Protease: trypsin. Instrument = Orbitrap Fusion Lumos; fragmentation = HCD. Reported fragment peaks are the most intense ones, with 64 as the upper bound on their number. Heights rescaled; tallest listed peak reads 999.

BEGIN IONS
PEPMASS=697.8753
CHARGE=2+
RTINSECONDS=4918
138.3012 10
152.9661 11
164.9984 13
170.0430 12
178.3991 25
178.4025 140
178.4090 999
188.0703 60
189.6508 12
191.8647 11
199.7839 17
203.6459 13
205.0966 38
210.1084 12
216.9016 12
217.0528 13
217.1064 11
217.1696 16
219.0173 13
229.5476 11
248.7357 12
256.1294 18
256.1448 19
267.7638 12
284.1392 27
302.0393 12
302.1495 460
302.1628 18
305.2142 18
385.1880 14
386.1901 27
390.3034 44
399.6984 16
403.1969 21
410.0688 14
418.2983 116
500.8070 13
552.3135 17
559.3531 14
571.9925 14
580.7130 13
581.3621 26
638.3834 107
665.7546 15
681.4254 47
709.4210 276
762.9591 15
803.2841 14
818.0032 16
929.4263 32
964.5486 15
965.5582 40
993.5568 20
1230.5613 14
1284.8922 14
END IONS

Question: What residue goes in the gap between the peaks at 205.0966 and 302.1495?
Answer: Gap: 97.0529 | Match: proline (P) | Residue mass: 97.0528

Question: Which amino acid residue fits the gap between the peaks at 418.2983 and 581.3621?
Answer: Peak-to-peak difference 163.0638; matches tyrosine (Y), residue mass 163.0633.

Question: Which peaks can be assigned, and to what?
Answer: 205.0966 [y1], 284.1392 [y2-H2O], 302.1495 [y2], 305.2142 [intact tag], 385.1880 [y3-H2O], 390.3034 [a1], 403.1969 [y3], 418.2983 [b1], 581.3621 [b2], 638.3834 [b3], 681.4254 [a4], 709.4210 [b4]

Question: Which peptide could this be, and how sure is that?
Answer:
#1 (+304.21)-IYGAPWTPW	99%

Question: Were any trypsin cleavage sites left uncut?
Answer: It has none.

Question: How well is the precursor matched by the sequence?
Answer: Calculation gives m/z 697.8750, hence an error of +0.4 ppm.